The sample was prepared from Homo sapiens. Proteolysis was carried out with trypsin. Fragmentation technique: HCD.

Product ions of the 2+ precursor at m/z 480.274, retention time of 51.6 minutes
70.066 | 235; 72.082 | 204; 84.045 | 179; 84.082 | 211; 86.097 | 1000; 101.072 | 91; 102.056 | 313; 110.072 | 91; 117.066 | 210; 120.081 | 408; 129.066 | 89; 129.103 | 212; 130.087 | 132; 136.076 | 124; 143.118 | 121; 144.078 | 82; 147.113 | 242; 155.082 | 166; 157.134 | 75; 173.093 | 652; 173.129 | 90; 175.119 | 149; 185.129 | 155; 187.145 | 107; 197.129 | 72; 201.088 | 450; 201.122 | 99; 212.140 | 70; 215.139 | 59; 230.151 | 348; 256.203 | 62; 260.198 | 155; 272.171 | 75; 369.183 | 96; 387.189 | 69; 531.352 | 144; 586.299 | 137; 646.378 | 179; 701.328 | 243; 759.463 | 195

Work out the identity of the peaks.
ion	m/z
imm(E-H2O)	84.045
imm(K-NH3)	84.082
imm(L/I)	86.097
imm(E)	102.056
y1-H2O	129.103
y1-NH3	130.087
y1	147.113
a2	173.093
internal TI-CO	187.145
internal TI-H2O	197.129
b2	201.088
internal TI	215.139
y2	260.198
internal LDGT	387.189
y5	531.352
y6	646.378
y7	759.463

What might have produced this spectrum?
AELDGTILK [very strong]